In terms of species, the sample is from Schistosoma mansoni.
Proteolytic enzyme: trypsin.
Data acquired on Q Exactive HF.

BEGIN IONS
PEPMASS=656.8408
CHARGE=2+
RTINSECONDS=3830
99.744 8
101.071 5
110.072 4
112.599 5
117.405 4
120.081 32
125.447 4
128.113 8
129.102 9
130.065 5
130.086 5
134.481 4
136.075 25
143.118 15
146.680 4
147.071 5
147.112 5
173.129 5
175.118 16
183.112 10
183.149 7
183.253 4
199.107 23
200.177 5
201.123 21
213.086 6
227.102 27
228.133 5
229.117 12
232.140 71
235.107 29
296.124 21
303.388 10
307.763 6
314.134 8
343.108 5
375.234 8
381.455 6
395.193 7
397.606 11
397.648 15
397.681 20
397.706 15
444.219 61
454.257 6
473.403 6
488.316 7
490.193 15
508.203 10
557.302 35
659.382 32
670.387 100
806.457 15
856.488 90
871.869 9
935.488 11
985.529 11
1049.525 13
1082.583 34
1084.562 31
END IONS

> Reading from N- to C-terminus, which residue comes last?
Arginine (R).

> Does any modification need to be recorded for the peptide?
Yes, this peptide carries acetylation on the N-terminus.

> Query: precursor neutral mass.
1311.667 Da, obtained as 2 × (m/z − 1.00728).

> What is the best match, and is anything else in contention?
(+42.01)-STPESVLLPDGR [very strong]

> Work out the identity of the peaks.
* 175.118 = y_1
* 199.107 = internal TP
* 213.086 = b_2-H2O
* 227.102 = internal PE
* 232.140 = y_2
* 296.124 = internal PES-H2O
* 314.134 = internal PES
* 444.219 = y_4
* 557.302 = y_5
* 670.387 = y_6
* 856.488 = y_8
* 985.529 = y_9
* 1082.583 = y_10